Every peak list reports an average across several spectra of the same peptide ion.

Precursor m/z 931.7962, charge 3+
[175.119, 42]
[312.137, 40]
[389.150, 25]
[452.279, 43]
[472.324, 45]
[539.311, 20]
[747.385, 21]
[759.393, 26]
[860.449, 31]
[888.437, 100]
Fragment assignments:
y1 +R	175.12
y4 +LAL	472.32
y6 +C[Carbamidomethyl]D	747.39
y7 +L	860.45
b1 +[iTRAQ8plex]-F	452.28
b2 +S	539.31
b4 +YG	759.39
b5 +E	888.44
LC[Carbamidomethyl]D internal	389.15
Shortlist:
  [iTRAQ8plex]-FSYGEPMTVESTTQALC[Carbamidomethyl]DLALR - 0.90
Modifications: an iTRAQ 8-plex tag on the N-terminus and carbamidomethylation on C17
Molecular formula: C114[13C]7H193N30[15N]O40S2
Bond coverage: 8 of 21
Order taken from the database: Y3-G4, P6-A15, C17-D18, L19-L21

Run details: Sample species: Arabidopsis thaliana. The technique used to fragment the peptides was HCD.